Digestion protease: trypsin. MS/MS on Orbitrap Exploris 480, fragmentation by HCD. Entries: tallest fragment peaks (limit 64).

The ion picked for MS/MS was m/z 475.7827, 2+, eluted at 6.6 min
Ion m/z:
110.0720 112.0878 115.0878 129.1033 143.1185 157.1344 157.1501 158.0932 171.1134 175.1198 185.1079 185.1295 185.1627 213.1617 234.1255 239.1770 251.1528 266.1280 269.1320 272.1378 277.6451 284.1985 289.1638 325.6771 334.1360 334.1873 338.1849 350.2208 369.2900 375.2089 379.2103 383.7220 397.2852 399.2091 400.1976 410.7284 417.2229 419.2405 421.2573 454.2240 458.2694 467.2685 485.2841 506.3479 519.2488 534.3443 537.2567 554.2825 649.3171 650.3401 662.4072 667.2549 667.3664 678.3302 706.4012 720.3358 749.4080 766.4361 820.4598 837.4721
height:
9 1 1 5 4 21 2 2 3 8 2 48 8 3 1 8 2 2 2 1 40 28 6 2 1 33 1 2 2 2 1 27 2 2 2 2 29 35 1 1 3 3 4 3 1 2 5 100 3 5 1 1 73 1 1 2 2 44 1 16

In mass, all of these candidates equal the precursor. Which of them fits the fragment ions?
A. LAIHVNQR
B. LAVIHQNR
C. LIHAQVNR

B
Count the b and y ions that match: 8 for A, 16 for B and 5 for C.

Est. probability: 99%
Peak identities: 175.1198 y1 +R | 289.1638 y2 +N | 417.2229 y3 +Q | 554.2825 y4 +H | 277.6451 y4^2+ | 667.3664 y5 +I | 334.1873 y5^2+ | 766.4361 y6 +V | 383.7220 y6^2+ | 837.4721 y7 +A | 419.2405 y7^2+ | 185.1295 b2 +LA | 284.1985 b3 +V | 397.2852 b4 +I | 534.3443 b5 +H | 662.4072 b6 +Q | 158.0932 y1-NH3 | 272.1378 y2-NH3 | 399.2091 y3-H2O | 400.1976 y3-NH3 | 537.2567 y4-NH3 | 269.1320 y4-NH3^2+ | 650.3401 y5-NH3 | 325.6771 y5-NH3^2+ | 749.4080 y6-NH3 | 375.2089 y6-NH3^2+ | 410.7284 y7-NH3^2+ | 157.1344 a2 | 369.2900 a4 | 506.3479 a5 | 467.2685 prec-NH3^2+ | 143.1185 int. AV-CO | 171.1134 int. AV | 213.1617 int. VI | 251.1528 int. IH | 266.1280 int. HQ | 350.2208 int. VIH | 379.2103 int. IHQ | 421.2573 int. AVIH | 110.0720 imm(H) | 112.0878 imm(R-NH3)